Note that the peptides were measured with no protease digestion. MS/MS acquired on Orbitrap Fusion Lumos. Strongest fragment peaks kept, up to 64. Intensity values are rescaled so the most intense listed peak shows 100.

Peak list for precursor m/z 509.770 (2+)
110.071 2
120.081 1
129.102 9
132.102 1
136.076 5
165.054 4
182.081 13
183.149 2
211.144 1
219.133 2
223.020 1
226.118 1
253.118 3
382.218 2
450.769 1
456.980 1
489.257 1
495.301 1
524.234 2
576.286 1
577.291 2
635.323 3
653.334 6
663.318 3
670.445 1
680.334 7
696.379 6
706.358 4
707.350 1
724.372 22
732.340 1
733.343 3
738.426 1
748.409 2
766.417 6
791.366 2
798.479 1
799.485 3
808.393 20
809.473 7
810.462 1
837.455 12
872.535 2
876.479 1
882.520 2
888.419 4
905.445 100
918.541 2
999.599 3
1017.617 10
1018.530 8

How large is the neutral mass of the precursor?
Evaluating 2 × (m/z − 1.00728) gives 1017.525 Da.

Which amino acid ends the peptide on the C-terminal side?
Tyrosine, Y.

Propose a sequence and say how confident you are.
LPQRPSSAY (prob. 0.99)

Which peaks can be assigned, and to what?
y8 (905.445); y7 (808.393); y1 (182.081); b8 (837.455); precursor (1018.530); y6 (680.334); b7 (766.417); internal PQRPSS (653.334); imm Y (136.076); y8-NH3 (888.419); y2 (253.118); a2 (183.149); y5 (524.234); b7-H2O (748.409); y7-NH3 (791.366); internal PQR (382.218); b2 (211.144); b4 (495.301); a7 (738.426); internal PQ (226.118)

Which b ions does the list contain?
b2, b4, b7 and b8.

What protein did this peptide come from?
Protein TANC2 (TANC2, Q9HCD6, Homo sapiens), residues 1697 to 1705.